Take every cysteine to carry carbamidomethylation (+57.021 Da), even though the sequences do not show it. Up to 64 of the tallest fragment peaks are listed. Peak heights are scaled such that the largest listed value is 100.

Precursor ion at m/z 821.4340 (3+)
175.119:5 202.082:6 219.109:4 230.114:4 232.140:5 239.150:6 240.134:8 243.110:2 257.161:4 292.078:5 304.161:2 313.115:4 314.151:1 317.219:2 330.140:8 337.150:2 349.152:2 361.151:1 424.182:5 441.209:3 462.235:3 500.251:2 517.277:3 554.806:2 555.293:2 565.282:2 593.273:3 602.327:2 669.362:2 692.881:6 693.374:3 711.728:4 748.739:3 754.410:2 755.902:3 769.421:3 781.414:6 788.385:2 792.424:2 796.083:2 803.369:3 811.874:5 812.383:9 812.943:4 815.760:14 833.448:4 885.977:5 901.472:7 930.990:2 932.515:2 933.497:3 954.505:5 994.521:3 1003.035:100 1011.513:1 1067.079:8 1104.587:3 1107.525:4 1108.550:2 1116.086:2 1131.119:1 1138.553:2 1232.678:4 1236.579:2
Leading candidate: SNQKPHFIRPLQDLGELQEGR
Posterior probability: 99%
Modifications: none
Calculated monoisotopic mass: 2461.2826 Da
Precursor mass error: -1.0 ppm
Intensity explained: 63%
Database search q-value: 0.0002
Protein: Titin (PSYICH_LOCUS13344, A0A9P0D1M7)
Protein positions: 726-746
Taxon: Psylliodes chrysocephalus
Precursor neutral mass: 2461.280 Da
Order not shown by the fragments: F7-I8, P10-D13, G15-E16, L17-E19
Ion assignments:
mz,ion
1003.035,y17++
815.760,parent-NH3+++
330.140,b3
1067.079,y18++
901.472,y8
202.082,b2
781.414,b13++
954.505,y16++
232.140,y2
885.977,y15++
175.119,y1
313.115,b3-NH3
257.161,QK internal
711.728,y18+++
994.521,y17-NH3++
755.902,y13++
441.209,b4-NH3
788.385,y7
602.327,y5
555.293,b5
792.424,y20+++
930.990,b16++
754.410,y19+++
554.806,b9++
1116.086,b19++
243.110,NQ internal
1131.119,y19++

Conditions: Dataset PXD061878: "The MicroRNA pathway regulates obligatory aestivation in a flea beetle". Origin (species): Psylliodes chrysocephalus. Sample conditions: material: whole body, adult females (pool of 4). Protease: trypsin. These are HCD spectra acquired on Q Exactive.